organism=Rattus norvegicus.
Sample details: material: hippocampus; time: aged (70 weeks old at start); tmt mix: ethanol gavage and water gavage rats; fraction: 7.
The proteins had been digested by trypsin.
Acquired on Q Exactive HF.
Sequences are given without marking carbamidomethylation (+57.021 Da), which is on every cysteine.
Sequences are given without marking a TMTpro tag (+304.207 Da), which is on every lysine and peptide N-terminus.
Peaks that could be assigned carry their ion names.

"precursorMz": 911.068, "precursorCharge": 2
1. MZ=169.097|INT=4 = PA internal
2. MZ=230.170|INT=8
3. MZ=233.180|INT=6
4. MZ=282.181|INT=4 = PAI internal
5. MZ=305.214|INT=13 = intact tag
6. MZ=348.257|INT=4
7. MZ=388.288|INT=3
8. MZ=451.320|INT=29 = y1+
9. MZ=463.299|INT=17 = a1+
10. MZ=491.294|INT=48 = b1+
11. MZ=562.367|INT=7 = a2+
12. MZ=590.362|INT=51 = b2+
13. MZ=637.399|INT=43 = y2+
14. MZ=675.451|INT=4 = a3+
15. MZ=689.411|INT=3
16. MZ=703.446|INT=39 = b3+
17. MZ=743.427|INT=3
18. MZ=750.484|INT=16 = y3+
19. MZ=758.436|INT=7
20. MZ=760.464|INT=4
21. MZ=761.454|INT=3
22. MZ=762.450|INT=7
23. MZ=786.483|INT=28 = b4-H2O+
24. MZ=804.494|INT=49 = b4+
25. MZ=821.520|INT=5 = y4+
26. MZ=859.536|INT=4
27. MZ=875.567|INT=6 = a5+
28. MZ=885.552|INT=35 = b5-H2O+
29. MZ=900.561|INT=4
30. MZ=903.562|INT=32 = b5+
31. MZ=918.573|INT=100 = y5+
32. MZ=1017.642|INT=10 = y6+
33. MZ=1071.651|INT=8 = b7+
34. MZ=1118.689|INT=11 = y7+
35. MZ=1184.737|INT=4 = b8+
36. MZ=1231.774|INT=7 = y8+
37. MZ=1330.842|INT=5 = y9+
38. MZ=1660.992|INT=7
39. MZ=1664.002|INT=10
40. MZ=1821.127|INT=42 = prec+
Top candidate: WVITVPAIWK
Conf.: 75%
Close rivals: WVLTVPAIWK (confidence 20%)
Mass alone cannot separate the I and L versions.
Observed mass: 1820.121 Da